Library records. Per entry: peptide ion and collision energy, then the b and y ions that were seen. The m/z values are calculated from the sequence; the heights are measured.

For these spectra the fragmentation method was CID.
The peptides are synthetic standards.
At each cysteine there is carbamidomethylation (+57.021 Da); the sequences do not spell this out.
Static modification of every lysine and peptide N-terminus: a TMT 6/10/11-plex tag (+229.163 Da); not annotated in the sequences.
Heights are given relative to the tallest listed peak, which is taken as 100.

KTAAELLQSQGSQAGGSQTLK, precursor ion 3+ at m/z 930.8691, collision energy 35
344.742,"2.0" b2^2
359.737,"2.0" y4^2
376.276,"35.0" y1
380.260,"2.0" b3^2
415.779,"6.0" b4^2
460.274,"1.0" y7^2
480.300,"23.0" b5^2
489.360,"18.0" y2
495.793,"2.0" y8^2
536.842,"2.0" b6^2
559.822,"4.0" y9^2
587.428,"4.0" b1
590.407,"28.0" y3
593.384,"29.0" b7^2
603.338,"3.0" y10^2
631.849,"5.0" y11^2
688.476,"3.0" b2
695.878,"4.0" y12^2
700.929,"38.0" b9^2
718.466,"20.0" y4
759.513,"5.0" b3
793.469,"32.0" b11^2
803.423,"9.0" y14^2
805.498,"23.0" y5
830.550,"10.0" b4
836.985,"41.0" b12^2
859.965,"3.0" y15^2
862.520,"34.0" y6
901.015,"79.0" b13^2
916.507,"5.0" y16^2
919.541,"100.0" y7
936.533,"9.0" b14^2
959.593,"14.0" b5
965.044,"50.0" b15^2
981.029,"1.0" y17^2
990.578,"71.0" y8
993.555,"38.0" b16^2
1016.547,"2.0" y18^2
1037.071,"27.0" b17^2
1072.677,"19.0" b6
1101.100,"18.0" b18^2
1118.637,"17.0" y9
1185.761,"29.0" b7
1205.669,"20.0" y10
1208.166,"27.0" b20^2
1262.690,"45.0" y11
1313.819,"30.0" b8
1390.749,"8.0" y12
1400.851,"10.0" b9
1477.781,"19.0" y13
1528.910,"9.0" b10
1585.931,"5.0" b11
1605.839,"6.0" y14
1672.963,"4.0" b12
1718.923,"1.0" y15
1801.022,"2.0" b13

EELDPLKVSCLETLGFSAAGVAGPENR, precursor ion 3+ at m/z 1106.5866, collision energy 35
359.213,"2.0" b1
488.255,"6.0" b2
515.257,"2.0" y4
572.279,"9.0" y5
601.339,"3.0" b3
642.384,"5.0" b7^2
643.316,"13.0" y6
691.918,"6.0" b8^2
716.366,"58.0" b4
735.434,"3.0" b9^2
742.384,"3.0" y7
799.406,"11.0" y8
815.450,"7.0" b10^2
870.443,"9.0" y9
871.992,"7.0" b11^2
926.503,"2.0" b6
936.513,"13.0" b12^2
941.480,"7.0" y10
987.037,"11.0" b13^2
1028.512,"13.0" y11
1043.579,"19.0" b14^2
1072.090,"9.0" b15^2
1145.624,"7.0" b16^2
1175.580,"9.0" y12
1189.140,"8.0" b17^2
1196.628,"4.0" y21^2
1224.658,"7.0" b18^2
1232.602,"28.0" y13
1260.177,"16.0" b19^2
1283.761,"2.0" b7
1288.688,"10.0" b20^2
1301.697,"100.0" y23^2
1338.222,"19.0" b21^2
1345.686,"7.0" y14
1359.210,"4.0" y24^2
1373.740,"21.0" b22^2
1382.830,"2.0" b8
1402.251,"7.0" b23^2
1415.752,"5.0" y25^2
1446.734,"9.0" y15
1480.273,"3.0" y26^2
1515.299,"2.0" b25^2
1572.320,"5.0" b26^2
1575.776,"6.0" y16
1688.860,"2.0" y17
1848.891,"2.0" y18
1935.923,"4.0" y19

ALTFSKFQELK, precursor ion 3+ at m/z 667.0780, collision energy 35
301.207,"28.0" b1
376.276,"33.0" y1
414.291,"25.0" b2
489.360,"68.0" y2
515.339,"24.0" b3
553.852,"57.0" b6^2
618.402,"36.0" y3
625.897,"20.0" y6^2
627.387,"48.0" b7^2
662.407,"2.0" b4
669.413,"2.0" y7^2
691.416,"57.0" b8^2
742.948,"38.0" y8^2
746.461,"26.0" y4
749.440,"10.0" b5
755.937,"65.0" b9^2
793.471,"46.0" y9^2
812.479,"27.0" b10^2
850.013,"100.0" y10^2
893.529,"33.0" y5
1106.697,"2.0" b6
1253.766,"2.0" b7
1337.819,"3.0" y7
1381.824,"2.0" b8
1484.888,"1.0" y8
1510.867,"3.0" b9

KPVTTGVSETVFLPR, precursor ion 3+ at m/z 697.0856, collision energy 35
272.172,"8.0" y2
294.218,"15.0" b1^2
342.744,"5.0" b2^2
385.256,"6.0" y3
392.278,"16.0" b3^2
431.245,"5.0" y7^2
442.802,"26.0" b4^2
474.761,"1.0" y8^2
493.326,"29.0" b5^2
521.837,"100.0" b6^2
532.324,"25.0" y4
571.371,"64.0" b7^2
587.428,"35.0" b1
614.887,"26.0" b8^2
631.393,"16.0" y5
679.408,"39.0" b9^2
684.481,"2.0" b2
729.932,"53.0" b10^2
732.440,"42.0" y6
751.914,"4.0" y14^2
779.466,"34.0" b11^2
783.549,"5.0" b3
853.000,"45.0" b12^2
861.483,"18.0" y7
884.597,"4.0" b4
909.542,"12.0" b13^2
948.515,"67.0" y8
958.069,"6.0" b14^2
985.645,"3.0" b5
1042.666,"5.0" b6
1047.583,"11.0" y9
1104.605,"21.0" y10
1141.734,"4.0" b7
1205.652,"15.0" y11
1228.767,"1.0" b8
1306.700,"14.0" y12
1405.769,"1.0" y13
1458.857,"1.0" b10
1502.821,"22.0" y14

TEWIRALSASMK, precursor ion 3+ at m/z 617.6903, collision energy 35
331.218,"8.8" b1
376.276,"44.1" y1
458.266,"50.0" b5^2
460.260,"44.1" b2
493.785,"14.7" b6^2
507.316,"32.3" y2
546.823,"8.8" y8^2
550.327,"20.6" b7^2
593.843,"29.4" b8^2
594.348,"64.7" y3
603.366,"64.7" y9^2
629.361,"11.8" b9^2
646.340,"38.2" b3
665.385,"41.2" y4
672.877,"26.5" b10^2
696.405,"100.0" y10^2
738.398,"20.6" b11^2
752.417,"61.8" y5
759.424,"23.5" b4
760.926,"29.4" y11^2
865.501,"17.7" y6
936.539,"26.5" y7